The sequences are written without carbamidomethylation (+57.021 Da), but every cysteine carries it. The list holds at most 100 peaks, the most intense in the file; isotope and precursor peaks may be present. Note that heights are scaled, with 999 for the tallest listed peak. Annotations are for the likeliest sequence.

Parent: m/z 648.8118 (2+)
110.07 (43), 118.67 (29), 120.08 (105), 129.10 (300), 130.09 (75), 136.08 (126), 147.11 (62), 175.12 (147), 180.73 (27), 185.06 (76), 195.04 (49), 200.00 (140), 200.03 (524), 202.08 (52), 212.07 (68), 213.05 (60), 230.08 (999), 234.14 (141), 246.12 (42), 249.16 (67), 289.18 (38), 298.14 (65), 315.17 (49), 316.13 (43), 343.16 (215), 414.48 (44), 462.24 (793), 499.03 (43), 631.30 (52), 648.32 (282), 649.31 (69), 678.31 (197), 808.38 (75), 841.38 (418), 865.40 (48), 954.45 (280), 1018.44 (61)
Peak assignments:
- 147.11: y1
- 234.14: y2
- 462.24: y4
- 678.31: y6
- 841.38: y7
- 230.08: b2
- 343.16: b3
- 129.10: y1-H2O
- 130.09: y1-NH3
- 212.07: b2-H2O
- 213.05: b2-NH3
- 202.08: a2
- 315.17: a3
- 316.13: internal PMS
- 136.08: Y immonium
Proposed sequence: DNILYSEPMSK 99%
PTMs: none; Monoisotopic mass: 1295.6068 Da; Mass error: +1.8 ppm; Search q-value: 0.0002; From protein: Luciferin 4-monooxygenase (LOC726625, A0A7M7MMP7); Organism: Apis mellifera; Measured neutral mass: 1295.609 Da; Stretches of unproven order: D1-N2, S6-E7, P8-M9

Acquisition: The biological source of the sample is Apis mellifera. The enzyme used for digestion was trypsin. Source instrument: Q Exactive.